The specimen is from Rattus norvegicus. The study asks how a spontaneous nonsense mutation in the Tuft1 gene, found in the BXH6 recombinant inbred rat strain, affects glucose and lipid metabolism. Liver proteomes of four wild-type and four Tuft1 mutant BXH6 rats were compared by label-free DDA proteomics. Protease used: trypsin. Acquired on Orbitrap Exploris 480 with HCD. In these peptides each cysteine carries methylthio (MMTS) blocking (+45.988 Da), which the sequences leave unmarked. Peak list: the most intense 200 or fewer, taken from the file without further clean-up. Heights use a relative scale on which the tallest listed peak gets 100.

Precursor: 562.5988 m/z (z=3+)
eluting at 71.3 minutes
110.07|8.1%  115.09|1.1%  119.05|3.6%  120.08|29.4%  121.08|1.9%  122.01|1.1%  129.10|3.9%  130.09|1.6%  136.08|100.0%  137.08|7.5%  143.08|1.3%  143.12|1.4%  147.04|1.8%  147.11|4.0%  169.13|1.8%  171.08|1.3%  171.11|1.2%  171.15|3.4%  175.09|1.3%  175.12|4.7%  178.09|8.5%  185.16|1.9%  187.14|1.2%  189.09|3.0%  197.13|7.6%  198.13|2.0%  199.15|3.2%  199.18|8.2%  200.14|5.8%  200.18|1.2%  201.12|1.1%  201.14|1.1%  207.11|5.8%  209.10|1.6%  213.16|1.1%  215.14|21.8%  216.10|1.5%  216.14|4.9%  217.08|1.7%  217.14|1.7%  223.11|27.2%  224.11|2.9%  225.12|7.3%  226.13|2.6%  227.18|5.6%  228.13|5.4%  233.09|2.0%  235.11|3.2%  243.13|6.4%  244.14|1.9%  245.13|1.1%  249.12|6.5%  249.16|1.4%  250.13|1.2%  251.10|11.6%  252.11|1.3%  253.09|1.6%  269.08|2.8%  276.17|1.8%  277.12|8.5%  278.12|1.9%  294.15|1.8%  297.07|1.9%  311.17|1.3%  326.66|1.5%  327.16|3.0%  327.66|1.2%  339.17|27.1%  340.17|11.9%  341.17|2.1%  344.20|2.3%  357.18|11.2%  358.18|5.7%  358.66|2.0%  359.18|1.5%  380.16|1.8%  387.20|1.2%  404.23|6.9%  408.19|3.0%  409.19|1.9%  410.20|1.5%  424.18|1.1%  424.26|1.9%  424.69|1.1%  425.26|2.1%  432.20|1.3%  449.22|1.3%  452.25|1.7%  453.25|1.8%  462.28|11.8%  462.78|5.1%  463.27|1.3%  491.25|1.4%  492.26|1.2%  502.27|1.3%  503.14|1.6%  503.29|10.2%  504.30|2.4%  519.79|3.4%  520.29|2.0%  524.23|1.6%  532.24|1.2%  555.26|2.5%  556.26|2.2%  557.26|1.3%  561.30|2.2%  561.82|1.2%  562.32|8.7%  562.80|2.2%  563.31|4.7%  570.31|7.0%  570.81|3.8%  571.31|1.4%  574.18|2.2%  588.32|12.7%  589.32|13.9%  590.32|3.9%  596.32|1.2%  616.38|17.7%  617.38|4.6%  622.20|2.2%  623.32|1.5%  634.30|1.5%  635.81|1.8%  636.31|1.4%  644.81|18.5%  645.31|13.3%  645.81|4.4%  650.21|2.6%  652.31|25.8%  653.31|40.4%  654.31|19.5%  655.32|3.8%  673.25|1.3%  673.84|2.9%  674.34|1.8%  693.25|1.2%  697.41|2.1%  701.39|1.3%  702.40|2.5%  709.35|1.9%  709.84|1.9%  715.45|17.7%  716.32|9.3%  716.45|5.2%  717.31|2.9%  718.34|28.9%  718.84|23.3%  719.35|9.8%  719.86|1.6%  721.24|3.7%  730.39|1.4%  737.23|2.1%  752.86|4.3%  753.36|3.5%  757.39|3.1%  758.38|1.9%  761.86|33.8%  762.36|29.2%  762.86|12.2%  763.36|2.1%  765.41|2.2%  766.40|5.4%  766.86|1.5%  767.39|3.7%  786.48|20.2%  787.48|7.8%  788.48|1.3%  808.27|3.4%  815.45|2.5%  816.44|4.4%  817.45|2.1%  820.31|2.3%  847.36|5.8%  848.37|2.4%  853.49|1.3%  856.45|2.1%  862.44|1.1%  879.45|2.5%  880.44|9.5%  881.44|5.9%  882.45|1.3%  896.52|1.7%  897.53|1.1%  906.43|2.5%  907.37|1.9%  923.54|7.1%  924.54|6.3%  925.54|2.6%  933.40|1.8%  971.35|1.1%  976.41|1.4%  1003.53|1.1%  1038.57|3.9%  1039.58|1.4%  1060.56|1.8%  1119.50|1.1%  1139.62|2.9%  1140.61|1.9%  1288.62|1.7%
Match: YSFCTDHAVLVQTR - almost certain, 99%
PTMs: only the fixed ones
Elemental formula: C73H112N20O22S2
Theoretical neutral mass: 1684.7701 Da
Explained intensity: 54%
Bonds covered: 13 of 13
Source protein: Fibronectin (Fn1, P04937)
Residues: 398-411
Observed mass: 1684.775 Da
Matched peaks: [(110.07, "H immonium"), (120.08, "F immonium"), (121.08, "F immonium 13C"), (136.08, "Y immonium"), (137.08, "Y immonium 13C"), (143.12, "internal-AV-CO"), (171.11, "internal-AV"), (175.12, "y1"), (185.16, "internal-VL-CO"), (189.09, "internal-TD-CO"), (200.14, "internal-VQ-CO"), (201.14, "internal-VQ-CO 13C"), (207.11, "internal-SF-CO"), (209.10, "internal-HA"), (213.16, "internal-VL"), (217.08, "internal-TD"), (223.11, "a2"), (224.11, "a2 13C"), (228.13, "internal-VQ"), (233.09, "b2-H2O"), (235.11, "internal-SF"), (251.10, "b2"), (252.11, "b2 13C"), (253.09, "internal-DH"), (269.08, "internal-FC-CO"), (276.17, "y2"), (297.07, "internal-FC"), (380.16, "b3-H2O"), (387.20, "y3-NH3"), (404.23, "y3"), (462.28, "y8^2"), (462.78, "y8^2 13C"), (503.14, "internal-CTDH"), (503.29, "y4"), (504.30, "y4 13C"), (519.79, "y9^2"), (520.29, "y9^2 13C"), (570.31, "y10^2"), (570.81, "y10^2 13C"), (571.31, "y10^2 13C2"), (616.38, "y5"), (617.38, "y5 13C"), (635.81, "y11-H2O^2"), (636.31, "y11-H2O^2 13C"), (644.81, "y11^2"), (645.31, "y11^2 13C"), (645.81, "y11^2 13C2"), (709.35, "y12-H2O^2"), (709.84, "y12-H2O^2 13C"), (715.45, "y6"), (716.45, "y6 13C"), (718.34, "y12^2"), (718.84, "y12^2 13C"), (719.35, "y12^2 13C2"), (752.86, "y13-H2O^2"), (753.36, "y13-H2O^2 13C"), (761.86, "y13^2"), (762.36, "y13^2 13C"), (762.86, "y13^2 13C2"), (763.36, "y13^2 13C3"), (786.48, "y7"), (787.48, "y7 13C"), (788.48, "y7 13C2"), (923.54, "y8"), (924.54, "y8 13C"), (925.54, "y8 13C2"), (1038.57, "y9"), (1139.62, "y10"), (1288.62, "y11")]